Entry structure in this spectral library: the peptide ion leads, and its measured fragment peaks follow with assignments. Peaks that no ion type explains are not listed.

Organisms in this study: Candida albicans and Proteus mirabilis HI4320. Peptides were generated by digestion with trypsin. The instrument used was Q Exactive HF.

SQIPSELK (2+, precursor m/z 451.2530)
129.102|0.50 y1-H2O; 130.086|0.24 y1-NH3; 147.113|0.30 y1; 188.102|0.06 a2;
198.088|0.04 b2-H2O; 199.071|0.20 b2-NH3; 216.098|1.00 b2; 260.197|0.24 y2;
296.124|0.26 internal PSE-H2O; 314.134|0.51 internal PSE; 329.183|0.03 b3; 330.166|0.05 internal SEL;
371.230|0.11 y3-H2O; 399.225|0.10 y7-NH3^2; 409.210|0.06 b4-NH3; 427.216|0.24 internal IPSE;
476.277|0.16 y4; 555.317|0.08 y5-H2O; 573.324|0.54 y5; 686.410|0.14 y6
Certainty: 99%

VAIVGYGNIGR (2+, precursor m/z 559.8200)
136.076|0.11 Y immonium; 143.118|0.23 a2; 157.134|0.07 internal AI-CO; 158.092|0.04 y1-NH3;
171.113|0.55 b2; 175.119|0.14 y1; 185.128|0.04 internal AI; 185.165|0.18 internal IV-CO;
193.097|0.05 internal GY-CO; 213.160|0.04 internal IV; 215.114|0.05 y2-NH3; 221.092|0.05 internal GY;
228.134|0.03 internal NI; 232.139|0.05 y2; 270.181|0.03 internal IVG; 284.196|0.24 b3;
328.199|0.03 y3-NH3; 335.136|0.04 internal YGN; 345.225|0.04 y3; 459.269|0.03 y4;
516.289|0.22 y5; 679.354|0.16 y6; 719.344|0.06 y7-NH3; 736.373|1.00 y7;
835.442|0.58 y8; 948.522|0.12 y9; 1019.568|0.06 y10
Certainty: 99%

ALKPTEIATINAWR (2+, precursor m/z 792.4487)
157.133|0.20 a2; 159.092|0.05 W immonium; 175.119|0.14 y1; 185.129|0.07 b2;
310.140|0.13 internal PTE-H2O; 328.150|0.15 internal PTE; 344.173|0.05 y2-NH3; 361.199|0.05 y2;
441.236|0.09 internal PTEI; 546.276|0.10 y4; 659.358|0.06 y5; 760.404|0.14 y6;
831.444|0.27 y7; 944.529|0.16 y8; 1073.559|0.14 y9; 1174.616|0.13 y10;
1253.668|0.08 y11-H2O; 1271.677|1.00 y11
Certainty: 99%

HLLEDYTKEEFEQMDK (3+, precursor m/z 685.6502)
120.081|0.40 F immonium; 129.102|1.00 y1-H2O; 130.086|0.23 y1-NH3; 136.075|0.67 Y immonium;
147.113|0.37 y1; 223.155|0.64 a2; 251.149|0.58 b2; 262.140|0.29 y2;
346.220|0.18 b3-H2O; 393.183|0.14 y3; 493.276|0.12 b4; 521.235|0.15 y4;
608.299|0.14 b5; 854.388|0.12 b7-H2O; 1055.419|0.14 y8
Certainty: 99%